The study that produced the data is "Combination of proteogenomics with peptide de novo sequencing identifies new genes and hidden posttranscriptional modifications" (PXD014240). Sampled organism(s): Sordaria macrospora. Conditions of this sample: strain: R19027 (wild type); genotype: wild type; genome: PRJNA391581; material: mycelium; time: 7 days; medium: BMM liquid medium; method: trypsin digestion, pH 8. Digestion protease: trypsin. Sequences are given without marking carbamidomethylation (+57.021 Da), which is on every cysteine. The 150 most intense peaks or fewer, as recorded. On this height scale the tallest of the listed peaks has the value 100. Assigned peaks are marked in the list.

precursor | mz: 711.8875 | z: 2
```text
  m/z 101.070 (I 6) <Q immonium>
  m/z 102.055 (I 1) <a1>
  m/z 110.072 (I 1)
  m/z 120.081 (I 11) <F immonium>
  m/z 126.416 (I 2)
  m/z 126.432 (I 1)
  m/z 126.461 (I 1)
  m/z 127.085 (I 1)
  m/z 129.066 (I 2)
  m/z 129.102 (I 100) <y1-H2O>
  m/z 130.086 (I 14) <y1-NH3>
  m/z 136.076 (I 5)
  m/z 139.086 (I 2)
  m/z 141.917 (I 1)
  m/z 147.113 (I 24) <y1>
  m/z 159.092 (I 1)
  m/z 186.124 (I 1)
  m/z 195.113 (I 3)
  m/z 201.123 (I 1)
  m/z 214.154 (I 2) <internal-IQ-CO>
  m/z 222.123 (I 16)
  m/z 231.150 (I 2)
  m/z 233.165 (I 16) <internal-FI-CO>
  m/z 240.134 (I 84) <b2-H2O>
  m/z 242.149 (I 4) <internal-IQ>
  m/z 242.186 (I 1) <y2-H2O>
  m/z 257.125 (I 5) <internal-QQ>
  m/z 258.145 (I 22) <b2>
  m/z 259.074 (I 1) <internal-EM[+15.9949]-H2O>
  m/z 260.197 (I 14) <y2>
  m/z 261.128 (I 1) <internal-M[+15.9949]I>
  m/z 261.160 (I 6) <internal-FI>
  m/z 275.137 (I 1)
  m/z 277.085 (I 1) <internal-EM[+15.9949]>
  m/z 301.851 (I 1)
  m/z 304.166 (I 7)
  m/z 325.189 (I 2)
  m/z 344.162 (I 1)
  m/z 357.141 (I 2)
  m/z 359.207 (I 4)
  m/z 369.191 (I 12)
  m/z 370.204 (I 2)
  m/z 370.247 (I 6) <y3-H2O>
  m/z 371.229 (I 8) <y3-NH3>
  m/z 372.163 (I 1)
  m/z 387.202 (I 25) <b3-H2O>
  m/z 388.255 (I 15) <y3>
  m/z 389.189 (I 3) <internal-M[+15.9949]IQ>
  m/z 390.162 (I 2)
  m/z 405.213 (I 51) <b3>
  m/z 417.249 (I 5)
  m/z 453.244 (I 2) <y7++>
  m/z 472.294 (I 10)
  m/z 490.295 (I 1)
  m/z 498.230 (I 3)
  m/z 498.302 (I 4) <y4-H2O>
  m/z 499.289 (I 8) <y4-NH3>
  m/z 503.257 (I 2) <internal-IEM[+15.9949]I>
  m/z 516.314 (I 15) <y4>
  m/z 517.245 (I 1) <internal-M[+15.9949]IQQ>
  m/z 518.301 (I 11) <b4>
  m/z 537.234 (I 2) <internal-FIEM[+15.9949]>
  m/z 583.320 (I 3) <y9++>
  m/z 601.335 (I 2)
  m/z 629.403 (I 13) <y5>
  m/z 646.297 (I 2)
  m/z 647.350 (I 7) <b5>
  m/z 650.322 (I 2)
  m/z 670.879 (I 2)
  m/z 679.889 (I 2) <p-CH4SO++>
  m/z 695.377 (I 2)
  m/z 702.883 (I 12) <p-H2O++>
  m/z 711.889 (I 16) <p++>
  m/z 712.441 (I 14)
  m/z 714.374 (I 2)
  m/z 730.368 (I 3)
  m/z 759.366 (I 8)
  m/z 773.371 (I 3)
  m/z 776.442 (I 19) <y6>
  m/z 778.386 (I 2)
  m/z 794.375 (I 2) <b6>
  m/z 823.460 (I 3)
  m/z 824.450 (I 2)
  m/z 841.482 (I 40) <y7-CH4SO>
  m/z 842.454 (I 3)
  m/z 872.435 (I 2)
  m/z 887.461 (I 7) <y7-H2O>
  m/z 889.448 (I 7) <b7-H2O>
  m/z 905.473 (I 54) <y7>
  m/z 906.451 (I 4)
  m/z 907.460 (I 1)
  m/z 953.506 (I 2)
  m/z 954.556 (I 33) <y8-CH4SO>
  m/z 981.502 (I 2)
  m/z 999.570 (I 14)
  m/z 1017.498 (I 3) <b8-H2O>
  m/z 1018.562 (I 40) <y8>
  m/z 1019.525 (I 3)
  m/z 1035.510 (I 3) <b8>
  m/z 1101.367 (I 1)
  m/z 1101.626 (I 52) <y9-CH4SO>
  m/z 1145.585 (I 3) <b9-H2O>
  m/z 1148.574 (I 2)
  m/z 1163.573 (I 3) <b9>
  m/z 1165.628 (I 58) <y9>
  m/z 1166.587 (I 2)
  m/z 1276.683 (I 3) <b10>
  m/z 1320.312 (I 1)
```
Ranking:
- EKFIEM[+15.9949]IQQIK	near certain
Modified residues: oxidation on M6
Calculated mass: 1421.7588 Da
Share of listed intensity explained: 82%
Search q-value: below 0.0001
Protein match: T-complex protein 1 subunit epsilon (SMACR_06155, A0A8S8ZFU0)
Protein positions: 288-298
Organism: Sordaria macrospora
Observed mass: 1421.760 Da